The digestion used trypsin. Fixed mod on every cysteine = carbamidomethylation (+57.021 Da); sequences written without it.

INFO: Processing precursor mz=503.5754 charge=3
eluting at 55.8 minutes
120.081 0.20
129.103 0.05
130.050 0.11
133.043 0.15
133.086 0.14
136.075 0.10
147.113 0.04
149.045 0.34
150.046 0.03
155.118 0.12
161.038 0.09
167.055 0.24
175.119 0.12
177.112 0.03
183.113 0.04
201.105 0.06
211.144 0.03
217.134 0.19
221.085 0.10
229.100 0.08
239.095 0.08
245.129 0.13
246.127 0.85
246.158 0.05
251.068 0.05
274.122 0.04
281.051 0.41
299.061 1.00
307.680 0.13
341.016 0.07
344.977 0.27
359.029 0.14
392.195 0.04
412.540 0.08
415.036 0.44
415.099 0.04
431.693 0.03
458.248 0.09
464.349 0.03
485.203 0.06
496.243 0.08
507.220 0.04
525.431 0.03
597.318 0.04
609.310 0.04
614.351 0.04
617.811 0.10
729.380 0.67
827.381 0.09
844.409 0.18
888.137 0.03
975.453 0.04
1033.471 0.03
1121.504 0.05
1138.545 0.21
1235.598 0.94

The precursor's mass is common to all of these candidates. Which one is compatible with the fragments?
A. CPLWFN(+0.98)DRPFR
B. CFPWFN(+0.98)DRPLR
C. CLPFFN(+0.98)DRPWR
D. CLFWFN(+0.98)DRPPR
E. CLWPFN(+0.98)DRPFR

Candidate C: CLPFFN(+0.98)DRPWR. A count of matched b and y ions gives 2 for A, 1 for B, 10 for C, 3 for D and 3 for E.

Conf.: very high, 99%
Assignments:
mz,ion
120.081,imm(F)
133.043,a1
175.119,y1
211.144,int(LP)
217.134,int(PF-CO)
245.129,int(PF)
246.127,a2
274.122,b2
307.680,y4++
392.195,int(PFF)
412.540,y9+++
458.248,y3
496.243,y7++
614.351,y4
729.380,y5
827.381,y6-NH3
844.409,y6
1138.545,y8
1235.598,y9